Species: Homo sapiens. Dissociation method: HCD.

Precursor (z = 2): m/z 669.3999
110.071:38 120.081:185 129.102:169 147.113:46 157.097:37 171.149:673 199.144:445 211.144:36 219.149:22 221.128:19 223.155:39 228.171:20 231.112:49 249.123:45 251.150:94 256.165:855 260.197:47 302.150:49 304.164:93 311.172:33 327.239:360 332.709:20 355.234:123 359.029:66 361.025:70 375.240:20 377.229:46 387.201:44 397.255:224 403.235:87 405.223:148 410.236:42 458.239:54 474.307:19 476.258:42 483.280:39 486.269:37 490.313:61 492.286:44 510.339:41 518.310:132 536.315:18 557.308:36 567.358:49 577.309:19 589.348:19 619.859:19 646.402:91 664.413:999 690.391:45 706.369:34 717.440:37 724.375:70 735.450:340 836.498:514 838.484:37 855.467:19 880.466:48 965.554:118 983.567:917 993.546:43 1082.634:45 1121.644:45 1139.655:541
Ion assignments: 110.07 [H immonium]; 120.08 [F immonium]; 129.10 [y1-18]; 147.11 [y1]; 157.10 [int VG]; 171.15 [a2]; 199.14 [b2]; 221.13 [int FT-28]; 223.16 [int LH-28]; 228.17 [a3]; 231.11 [int FT-18]; 249.12 [int FT]; 251.15 [int LH]; 256.17 [b3]; 260.20 [y2]; 304.16 [int GVF]; 327.24 [a4]; 332.71 [y6^2]; 355.23 [b4]; 397.26 [y3]; 403.24 [int VGVF]; 405.22 [int PGLH]; 410.24 [y8-17^2]; 483.28 [y9-18^2]; 492.29 [y9^2]; 510.34 [y4]; 518.31 [int PGLHL]; 567.36 [y5]; 619.86 [y12^2]; 664.41 [y6]; 735.45 [y7]; 836.50 [y8]; 965.55 [y9-18]; 983.57 [y9]; 1082.63 [y10]; 1121.64 [y11-18]; 1139.66 [y11]
First choice: VVGVFTAPGLHLK, 99%
Calculated monoisotopic mass: 1336.7867 Da | Precursor mass error: -1.1 ppm | Share of listed intensity explained: 87% | Order not fixed by the main ion series: none